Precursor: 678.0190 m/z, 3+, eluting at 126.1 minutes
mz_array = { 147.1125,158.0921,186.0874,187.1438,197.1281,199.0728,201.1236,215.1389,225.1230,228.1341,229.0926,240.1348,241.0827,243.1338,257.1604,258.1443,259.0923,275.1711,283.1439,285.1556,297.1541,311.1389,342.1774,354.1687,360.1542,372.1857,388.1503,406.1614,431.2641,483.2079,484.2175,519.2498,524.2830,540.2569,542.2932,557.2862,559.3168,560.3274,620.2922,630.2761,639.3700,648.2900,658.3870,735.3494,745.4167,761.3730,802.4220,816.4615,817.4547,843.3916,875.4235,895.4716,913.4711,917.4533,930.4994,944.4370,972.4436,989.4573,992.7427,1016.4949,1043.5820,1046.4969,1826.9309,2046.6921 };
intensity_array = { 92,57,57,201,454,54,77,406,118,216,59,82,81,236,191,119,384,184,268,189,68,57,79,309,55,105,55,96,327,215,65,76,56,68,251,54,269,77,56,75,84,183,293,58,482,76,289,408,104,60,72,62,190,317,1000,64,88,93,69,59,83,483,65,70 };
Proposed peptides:
  EIEEFLNNINASVQGVQK 0.99
PTMs: none | Elemental formula: C88H142N24O31 | Backbone bonds with an ion: 13 of 17 | Residues whose order the peaks leave open: E1-I2, E3-F5, G15-V16
Labelled peaks: y1 at 147.1125 | y2 at 275.1711 | y4 at 431.2641 | y5 at 559.3168 | y6 at 658.3870 | y7 at 745.4167 | y8 at 816.4615 | y9 at 930.4994 | y10 at 1043.5820 | b2 at 243.1338 | b5 at 648.2900 | b6 at 761.3730 | b7 at 875.4235 | b8 at 989.4573 | y2-H2O at 257.1604 | y2-NH3 at 258.1443 | y5-NH3 at 542.2932 | y9-NH3 at 913.4711 | b2-H2O at 225.1230 | b3-H2O at 354.1687 | b4-H2O at 483.2079 | b5-H2O at 630.2761 | b8-NH3 at 972.4436 | a2 at 215.1389 | a5 at 620.2922 | internal NA-CO at 158.0921 | internal NA at 186.0874 | internal LN at 228.1341 | internal NN at 229.0926 | internal EE-H2O at 241.0827 | internal EE at 259.0923 | internal VQG at 285.1556 | internal LNN at 342.1774 | internal NASV at 372.1857 | internal EEF-H2O at 388.1503 | internal EEF at 406.1614

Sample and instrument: The sample was prepared from Mytilus edulis. Recorded for this sample: material: digestive gland mitochondria; extract: phosphoprotein enrichment; treatment: hypoxia-reoxygenation (10 min anoxia, 15 min reoxygenation). Protein digestion was performed with trypsin. Data acquired on Q Exactive.